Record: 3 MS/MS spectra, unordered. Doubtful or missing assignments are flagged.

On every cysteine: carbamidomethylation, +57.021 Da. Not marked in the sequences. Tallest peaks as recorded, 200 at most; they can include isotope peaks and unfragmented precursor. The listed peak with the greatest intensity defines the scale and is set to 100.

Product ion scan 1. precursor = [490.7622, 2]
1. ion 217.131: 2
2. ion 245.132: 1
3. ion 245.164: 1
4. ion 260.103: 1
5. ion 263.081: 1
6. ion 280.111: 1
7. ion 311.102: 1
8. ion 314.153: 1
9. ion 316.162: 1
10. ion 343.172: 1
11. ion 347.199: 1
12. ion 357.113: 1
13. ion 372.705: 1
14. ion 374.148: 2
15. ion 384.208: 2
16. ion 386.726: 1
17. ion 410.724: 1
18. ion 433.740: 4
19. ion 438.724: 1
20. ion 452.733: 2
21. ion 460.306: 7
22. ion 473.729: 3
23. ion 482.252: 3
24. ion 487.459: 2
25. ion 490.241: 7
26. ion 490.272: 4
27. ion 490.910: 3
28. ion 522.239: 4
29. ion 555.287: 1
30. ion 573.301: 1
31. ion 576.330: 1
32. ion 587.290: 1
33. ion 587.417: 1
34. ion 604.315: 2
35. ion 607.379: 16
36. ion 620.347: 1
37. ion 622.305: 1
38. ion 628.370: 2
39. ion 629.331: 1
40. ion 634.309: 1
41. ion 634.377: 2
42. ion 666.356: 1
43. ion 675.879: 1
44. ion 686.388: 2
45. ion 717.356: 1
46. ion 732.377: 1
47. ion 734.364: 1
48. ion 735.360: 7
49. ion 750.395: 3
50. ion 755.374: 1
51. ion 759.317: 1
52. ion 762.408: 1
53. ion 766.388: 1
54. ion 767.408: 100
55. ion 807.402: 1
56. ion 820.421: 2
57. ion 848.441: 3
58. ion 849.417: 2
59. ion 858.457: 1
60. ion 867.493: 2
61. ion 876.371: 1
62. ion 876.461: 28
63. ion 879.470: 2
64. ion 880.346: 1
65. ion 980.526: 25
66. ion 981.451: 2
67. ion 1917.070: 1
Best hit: NVCFK[+86.0368]VK
Confidence: tentative, 50%
Alternatives: NVCFKVK[+86.0368], tentative, 40%
The doubt is over which residue is modified.
Organism: Mus musculus
Observed mass: 979.510 Da
Ions assigned under the best match: y3 460.306 | y4 607.379 | y5 767.408 | y5^2+ 384.208 | y6^2+ 433.740 | b3 374.148 | parent-NH3^2+ 482.252 | parent 980.526 | int(CFK[+86.0368]) 522.239

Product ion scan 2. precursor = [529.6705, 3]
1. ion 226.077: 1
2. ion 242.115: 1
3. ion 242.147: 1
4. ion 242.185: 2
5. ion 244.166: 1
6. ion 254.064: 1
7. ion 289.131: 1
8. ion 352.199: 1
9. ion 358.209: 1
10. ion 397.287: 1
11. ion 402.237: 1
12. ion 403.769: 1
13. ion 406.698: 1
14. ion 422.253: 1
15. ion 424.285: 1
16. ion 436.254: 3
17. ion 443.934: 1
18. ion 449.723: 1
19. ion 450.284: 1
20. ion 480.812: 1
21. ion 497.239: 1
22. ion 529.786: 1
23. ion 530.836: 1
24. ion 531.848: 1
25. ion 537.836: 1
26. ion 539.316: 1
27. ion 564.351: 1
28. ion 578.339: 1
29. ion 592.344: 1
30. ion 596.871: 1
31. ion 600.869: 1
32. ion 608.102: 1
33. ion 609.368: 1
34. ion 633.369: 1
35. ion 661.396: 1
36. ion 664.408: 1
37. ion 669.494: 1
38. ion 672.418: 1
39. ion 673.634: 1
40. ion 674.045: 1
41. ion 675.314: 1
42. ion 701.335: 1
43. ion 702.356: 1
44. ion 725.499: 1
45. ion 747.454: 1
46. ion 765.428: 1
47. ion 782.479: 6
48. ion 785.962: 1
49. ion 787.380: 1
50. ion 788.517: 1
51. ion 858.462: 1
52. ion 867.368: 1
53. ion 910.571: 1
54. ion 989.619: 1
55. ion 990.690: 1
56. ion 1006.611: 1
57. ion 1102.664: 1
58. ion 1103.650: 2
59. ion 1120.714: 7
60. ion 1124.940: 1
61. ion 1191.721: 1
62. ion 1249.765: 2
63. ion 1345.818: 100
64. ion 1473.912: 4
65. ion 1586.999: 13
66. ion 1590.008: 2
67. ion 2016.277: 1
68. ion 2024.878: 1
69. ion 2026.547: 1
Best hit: LKPGAPLKPK[+86.0368]LNPK
Confidence: speculative, 35%
Alternatives: none of these, fair, 65%
Observed mass: 1585.990 Da
Ions assigned: y2 244.166 | y3 358.209 | y6 782.479 | y7 910.571 | y9 1120.714 | y12 1345.818 | y13 1473.912 | b2 242.185 | b6 564.351 | b12^2+ 672.418 | parent 1586.999 | int(PGAPL) 436.254 | int(PK[+86.0368]LN) 539.316

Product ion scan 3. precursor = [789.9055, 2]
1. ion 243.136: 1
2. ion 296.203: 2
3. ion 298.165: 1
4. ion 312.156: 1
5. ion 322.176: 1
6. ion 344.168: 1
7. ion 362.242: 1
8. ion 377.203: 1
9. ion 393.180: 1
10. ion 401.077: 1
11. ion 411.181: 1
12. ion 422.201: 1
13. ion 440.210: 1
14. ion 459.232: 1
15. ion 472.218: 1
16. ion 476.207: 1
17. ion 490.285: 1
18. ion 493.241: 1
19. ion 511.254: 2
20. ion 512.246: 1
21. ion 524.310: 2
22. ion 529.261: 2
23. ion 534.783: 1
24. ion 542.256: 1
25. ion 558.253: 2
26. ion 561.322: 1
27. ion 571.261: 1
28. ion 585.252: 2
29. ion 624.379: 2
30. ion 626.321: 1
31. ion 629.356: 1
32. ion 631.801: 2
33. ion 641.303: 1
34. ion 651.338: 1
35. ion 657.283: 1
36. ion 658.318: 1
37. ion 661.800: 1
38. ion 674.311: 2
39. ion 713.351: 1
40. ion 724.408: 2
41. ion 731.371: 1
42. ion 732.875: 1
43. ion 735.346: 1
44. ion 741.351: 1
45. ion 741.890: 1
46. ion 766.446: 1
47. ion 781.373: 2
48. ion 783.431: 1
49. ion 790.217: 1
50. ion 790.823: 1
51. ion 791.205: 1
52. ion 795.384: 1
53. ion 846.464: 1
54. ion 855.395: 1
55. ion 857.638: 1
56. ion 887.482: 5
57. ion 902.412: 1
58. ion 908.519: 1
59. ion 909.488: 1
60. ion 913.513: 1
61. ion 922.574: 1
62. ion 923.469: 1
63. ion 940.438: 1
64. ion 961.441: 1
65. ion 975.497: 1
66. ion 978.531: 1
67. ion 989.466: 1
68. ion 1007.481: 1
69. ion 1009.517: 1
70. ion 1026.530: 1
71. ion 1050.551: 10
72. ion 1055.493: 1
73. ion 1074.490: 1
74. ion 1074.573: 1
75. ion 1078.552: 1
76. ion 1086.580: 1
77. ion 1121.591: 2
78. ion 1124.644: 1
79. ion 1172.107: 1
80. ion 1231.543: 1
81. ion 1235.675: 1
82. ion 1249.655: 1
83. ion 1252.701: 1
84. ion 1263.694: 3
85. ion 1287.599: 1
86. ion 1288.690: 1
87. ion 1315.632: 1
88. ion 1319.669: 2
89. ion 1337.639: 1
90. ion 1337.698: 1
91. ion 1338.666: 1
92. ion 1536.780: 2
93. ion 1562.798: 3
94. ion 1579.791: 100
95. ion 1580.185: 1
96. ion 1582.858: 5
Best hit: EISQAYYTVYK[+86.0368]K
Confidence: fair, 75%
Alternatives: EISQAYYTVYKK[+86.0368], speculative, 15%
The doubt is over which residue is modified.
Organism: Mus musculus
Observed mass: 1577.796 Da
Ions assigned under the best match: y3 524.310 | y6 887.482 | y7 1050.551 | y8 1121.591 | y9 1249.655 | b2 243.136 | b5 529.261 | b7 855.395 | b9 1055.493 | y10-NH3 1319.669 | b3-H2O 312.156 | b4-H2O 440.210 | b5-H2O 511.254 | b5-NH3 512.246 | b6-H2O 674.311

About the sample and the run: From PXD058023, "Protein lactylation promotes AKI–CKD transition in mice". The biological material was derived from Mus musculus. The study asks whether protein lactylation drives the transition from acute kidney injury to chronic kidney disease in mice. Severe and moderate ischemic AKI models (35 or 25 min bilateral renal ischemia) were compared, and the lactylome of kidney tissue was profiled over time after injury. Digestion was done with trypsin. Analysis was carried out on timsTOF Pro. These are deconvoluted peaks, so an ion of higher charge, the precursor included, can appear at its 1+ m/z.